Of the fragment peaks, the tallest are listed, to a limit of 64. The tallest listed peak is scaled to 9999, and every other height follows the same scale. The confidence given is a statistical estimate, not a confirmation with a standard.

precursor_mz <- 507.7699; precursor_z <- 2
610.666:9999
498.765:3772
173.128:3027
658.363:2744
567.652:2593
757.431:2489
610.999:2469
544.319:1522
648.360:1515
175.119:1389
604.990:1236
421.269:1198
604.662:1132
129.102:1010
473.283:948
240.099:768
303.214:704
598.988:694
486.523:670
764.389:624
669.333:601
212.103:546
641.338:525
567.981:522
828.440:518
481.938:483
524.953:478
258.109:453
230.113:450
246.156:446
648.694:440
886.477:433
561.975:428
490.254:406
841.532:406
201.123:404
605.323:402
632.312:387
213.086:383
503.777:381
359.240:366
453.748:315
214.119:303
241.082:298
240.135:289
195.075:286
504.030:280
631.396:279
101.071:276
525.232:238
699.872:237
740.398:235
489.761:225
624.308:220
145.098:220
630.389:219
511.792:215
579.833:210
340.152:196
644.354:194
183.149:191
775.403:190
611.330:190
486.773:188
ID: QEVNANLAR, very high
Error: -0.2 ppm
Bond coverage: 8 of 8
Protein: Band 7 protein (Amuc_1175, B2URB5)
Position in protein: 260-268
Organism: Akkermansia muciniphila
Observed mass: 1013.525 Da
Stretches of unproven order: none
Fragment assignments: p-H2O++ (498.77), y6 (658.36), y7 (757.43), y5 (544.32), y1 (175.12), y4 (473.28), b2-H2O (240.10), y6-NH3 (641.34), b2 (258.11), a2 (230.11), y2 (246.16), y8 (886.48), y3 (359.24), b2-NH3 (241.08), a1 (101.07), b5-NH3 (525.23), y7-NH3 (740.40), b3-NH3 (340.15)

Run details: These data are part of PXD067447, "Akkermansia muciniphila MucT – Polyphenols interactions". The sample was prepared from Akkermansia muciniphila ATCC BAA-835. Sample conditions: strain: MucT (ATCC BAA-835); material: cells; medium: basal medium; treatment: vehicle control; time: 21 h. Digestion of the proteins employed trypsin. Tandem mass spectra were obtained on Orbitrap Exploris 480 by means of HCD fragmentation.